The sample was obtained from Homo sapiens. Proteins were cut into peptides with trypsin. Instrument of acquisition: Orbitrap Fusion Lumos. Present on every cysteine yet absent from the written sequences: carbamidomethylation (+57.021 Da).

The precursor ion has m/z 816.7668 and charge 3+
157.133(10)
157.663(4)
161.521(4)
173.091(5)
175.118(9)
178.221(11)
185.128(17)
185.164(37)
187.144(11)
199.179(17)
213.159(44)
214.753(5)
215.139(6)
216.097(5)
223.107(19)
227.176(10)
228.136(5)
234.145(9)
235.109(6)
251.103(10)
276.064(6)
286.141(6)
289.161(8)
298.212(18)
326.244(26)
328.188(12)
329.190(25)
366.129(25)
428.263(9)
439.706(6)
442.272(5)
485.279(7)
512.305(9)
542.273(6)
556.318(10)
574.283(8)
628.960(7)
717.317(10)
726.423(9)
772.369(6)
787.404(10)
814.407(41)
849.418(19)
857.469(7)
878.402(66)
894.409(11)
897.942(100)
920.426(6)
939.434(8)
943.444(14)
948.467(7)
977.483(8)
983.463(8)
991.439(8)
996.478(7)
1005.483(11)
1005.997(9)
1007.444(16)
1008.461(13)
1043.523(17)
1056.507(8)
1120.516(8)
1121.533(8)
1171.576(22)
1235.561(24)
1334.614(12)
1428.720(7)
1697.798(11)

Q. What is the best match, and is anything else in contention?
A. LVLINTPPGDQEKGEMGLGAVPGR
Certainty: 99%
Competing matches: none

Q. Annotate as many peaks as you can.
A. y1 at 175.118; a2 at 185.164; b2 at 213.159; b3 at 326.244; y3 at 329.190; y4 at 428.263; y6 at 556.318; y8 at 726.423; y15^2+ at 772.369; b15-H2O^2+ at 787.404; y17^2+ at 849.418; y9 at 857.469; y18^2+ at 897.942; y19^2+ at 948.467; y20-H2O^2+ at 996.478; y20^2+ at 1005.483; y11 at 1043.523; y14 at 1428.720; y17 at 1697.798

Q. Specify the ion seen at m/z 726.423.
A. The ion y8 gives the peak at m/z 726.423; it corresponds to the last 8 residues (GLGAVPGR), charge 1+.

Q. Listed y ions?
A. y1, y3, y4, y6, y8, y9, y11, y14, y15, y17, y18, y19 and y20.

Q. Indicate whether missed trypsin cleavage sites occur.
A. Uncut after K13; total 1.